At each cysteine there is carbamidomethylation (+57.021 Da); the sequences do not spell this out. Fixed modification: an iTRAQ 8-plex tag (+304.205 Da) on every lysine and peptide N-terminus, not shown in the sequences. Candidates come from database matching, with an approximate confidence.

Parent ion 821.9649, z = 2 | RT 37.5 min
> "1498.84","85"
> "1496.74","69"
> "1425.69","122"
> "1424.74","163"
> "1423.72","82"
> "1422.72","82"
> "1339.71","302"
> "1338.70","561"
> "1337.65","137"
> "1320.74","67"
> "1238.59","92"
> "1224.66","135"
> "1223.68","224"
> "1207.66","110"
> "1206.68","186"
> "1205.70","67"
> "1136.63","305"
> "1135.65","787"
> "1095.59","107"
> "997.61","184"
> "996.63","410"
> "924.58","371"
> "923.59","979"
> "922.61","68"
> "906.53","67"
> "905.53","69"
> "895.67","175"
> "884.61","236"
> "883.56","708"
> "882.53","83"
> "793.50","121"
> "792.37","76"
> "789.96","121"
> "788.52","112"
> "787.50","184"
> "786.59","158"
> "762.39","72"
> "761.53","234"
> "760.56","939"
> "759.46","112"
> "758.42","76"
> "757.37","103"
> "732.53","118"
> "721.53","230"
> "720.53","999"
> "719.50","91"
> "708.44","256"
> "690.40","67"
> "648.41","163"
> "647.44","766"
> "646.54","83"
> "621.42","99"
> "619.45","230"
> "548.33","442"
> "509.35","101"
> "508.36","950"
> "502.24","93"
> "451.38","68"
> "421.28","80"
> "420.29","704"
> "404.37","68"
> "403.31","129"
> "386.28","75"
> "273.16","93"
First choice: DQVIYPDGK - 99%
Modified residues: only the fixed ones
Chemical formula: C60[13C]14H119N17[15N]2O22
Theoretical neutral mass: 1641.9187 Da
Error: -2.1 ppm
Backbone bonds with an ion: 7 of 8
Source protein: ATP-binding cassette sub-family D member 3 (Abcd3, P16970)
Stretches of unproven order: P6-D7
Fragment matches:
> "1498.84","85" (none)
> "1496.74","69" (none)
> "1425.69","122" (none)
> "1424.74","163" (none)
> "1423.72","82" (none)
> "1422.72","82" (none)
> "1339.71","302" (none)
> "1338.70","561" (none)
> "1337.65","137" (none)
> "1320.74","67" (none)
> "1238.59","92" (none)
> "1224.66","135" (y8 isotope)
> "1223.68","224" (y8)
> "1207.66","110" (y8-NH3 isotope)
> "1206.68","186" (y8-NH3)
> "1205.70","67" (y8-H2O)
> "1136.63","305" (b7 isotope)
> "1135.65","787" (b7)
> "1095.59","107" (y7)
> "997.61","184" (y6 isotope)
> "996.63","410" (y6)
> "924.58","371" (b5 isotope)
> "923.59","979" (b5)
> "922.61","68" (none)
> "906.53","67" (none)
> "905.53","69" (b5-H2O)
> "895.67","175" (none)
> "884.61","236" (y5 isotope)
> "883.56","708" (y5)
> "882.53","83" (none)
> "793.50","121" (none)
> "792.37","76" (none)
> "789.96","121" (none)
> "788.52","112" (none)
> "787.50","184" (none)
> "786.59","158" (none)
> "762.39","72" (none)
> "761.53","234" (b4 isotope)
> "760.56","939" (b4)
> "759.46","112" (none)
> "758.42","76" (none)
> "757.37","103" (none)
> "732.53","118" (a4)
> "721.53","230" (y4 isotope)
> "720.53","999" (y4)
> "719.50","91" (none)
> "708.44","256" (none)
> "690.40","67" (none)
> "648.41","163" (b3 isotope)
> "647.44","766" (b3)
> "646.54","83" (none)
> "621.42","99" (none)
> "619.45","230" (a3)
> "548.33","442" (b2)
> "509.35","101" (y2 isotope)
> "508.36","950" (y2)
> "502.24","93" (none)
> "451.38","68" (y1)
> "421.28","80" (b1 isotope)
> "420.29","704" (b1)
> "404.37","68" (none)
> "403.31","129" (none)
> "386.28","75" (none)
> "273.16","93" (none)

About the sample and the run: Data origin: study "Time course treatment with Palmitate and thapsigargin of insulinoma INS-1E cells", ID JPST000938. Sample species: Rattus rattus. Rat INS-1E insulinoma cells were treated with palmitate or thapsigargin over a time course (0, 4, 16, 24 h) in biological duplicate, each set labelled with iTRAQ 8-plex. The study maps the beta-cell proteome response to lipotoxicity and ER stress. Conditions of this sample: material: INS-1E insulinoma cells; strain: INS-1E. Protease used: trypsin. Fragmentation: CID; instrument: LTQ Orbitrap Velos. The fragment scans are low resolution (about ±0.5 m/z).